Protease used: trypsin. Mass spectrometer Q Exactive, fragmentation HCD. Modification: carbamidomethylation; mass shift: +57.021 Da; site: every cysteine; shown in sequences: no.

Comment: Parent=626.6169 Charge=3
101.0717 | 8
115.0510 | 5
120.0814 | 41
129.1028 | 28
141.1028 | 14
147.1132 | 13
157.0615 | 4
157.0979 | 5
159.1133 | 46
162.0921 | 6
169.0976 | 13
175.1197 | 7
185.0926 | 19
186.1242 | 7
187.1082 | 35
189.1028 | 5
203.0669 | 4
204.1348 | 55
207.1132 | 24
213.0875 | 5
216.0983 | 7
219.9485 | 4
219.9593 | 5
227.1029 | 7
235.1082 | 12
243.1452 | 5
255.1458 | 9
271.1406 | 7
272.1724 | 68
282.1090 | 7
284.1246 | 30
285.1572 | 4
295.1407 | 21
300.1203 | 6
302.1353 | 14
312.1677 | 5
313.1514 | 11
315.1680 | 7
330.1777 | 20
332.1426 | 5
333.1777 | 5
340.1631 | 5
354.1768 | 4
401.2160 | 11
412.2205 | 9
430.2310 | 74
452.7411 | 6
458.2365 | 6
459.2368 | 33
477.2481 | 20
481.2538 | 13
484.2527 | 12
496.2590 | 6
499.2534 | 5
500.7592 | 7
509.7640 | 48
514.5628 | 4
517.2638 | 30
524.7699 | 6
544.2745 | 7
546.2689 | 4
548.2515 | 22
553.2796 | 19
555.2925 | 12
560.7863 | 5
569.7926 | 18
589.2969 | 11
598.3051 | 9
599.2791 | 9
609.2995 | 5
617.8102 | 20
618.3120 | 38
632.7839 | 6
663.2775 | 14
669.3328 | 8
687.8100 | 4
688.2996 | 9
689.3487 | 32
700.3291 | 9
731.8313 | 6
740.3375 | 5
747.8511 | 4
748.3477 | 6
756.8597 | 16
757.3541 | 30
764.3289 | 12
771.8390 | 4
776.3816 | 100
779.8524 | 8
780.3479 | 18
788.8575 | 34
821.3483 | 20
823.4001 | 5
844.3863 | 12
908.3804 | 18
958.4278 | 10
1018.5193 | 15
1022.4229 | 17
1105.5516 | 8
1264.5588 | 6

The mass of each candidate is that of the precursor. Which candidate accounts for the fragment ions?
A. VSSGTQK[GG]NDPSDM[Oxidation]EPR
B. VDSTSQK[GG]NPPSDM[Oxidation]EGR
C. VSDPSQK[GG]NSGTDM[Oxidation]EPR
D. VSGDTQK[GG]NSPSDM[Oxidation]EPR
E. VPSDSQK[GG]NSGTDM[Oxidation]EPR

Option C.

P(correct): 99%
Assigned peaks: 101.0717 = imm. Q | 159.1133 = a2 | 169.0976 = b2-H2O | 175.1197 = y1 | 187.1082 = b2 | 255.1458 = y2-NH3 | 272.1724 = y2 | 282.1090 = internal SDP-H2O | 284.1246 = b3-H2O | 295.1407 = internal PSQ-H2O | 300.1203 = internal SDP | 302.1353 = b3 | 313.1514 = internal PSQ | 332.1426 = y5++ | 401.2160 = y3 | 458.2365 = internal SQK[GG] | 484.2527 = y4-CH4SO | 548.2515 = y4 | 555.2925 = internal PSQK[GG] | 599.2791 = b11-H2O++ | 632.7839 = y10++ | 663.2775 = y5 | 669.3328 = internal PSQK[GG]N | 687.8100 = y11-H2O++ | 688.2996 = y11-NH3++ | 700.3291 = y6-CH4SO | 740.3375 = y12++ | 756.8597 = y13-CH4SO++ | 757.3541 = y7-CH4SO | 764.3289 = y6 | 779.8524 = y13-H2O++ | 780.3479 = y13-NH3++ | 788.8575 = y13++ | 821.3483 = y7 | 844.3863 = y8-CH4SO | 908.3804 = y8 | 958.4278 = y9-CH4SO | 1022.4229 = y9 | 1264.5588 = y10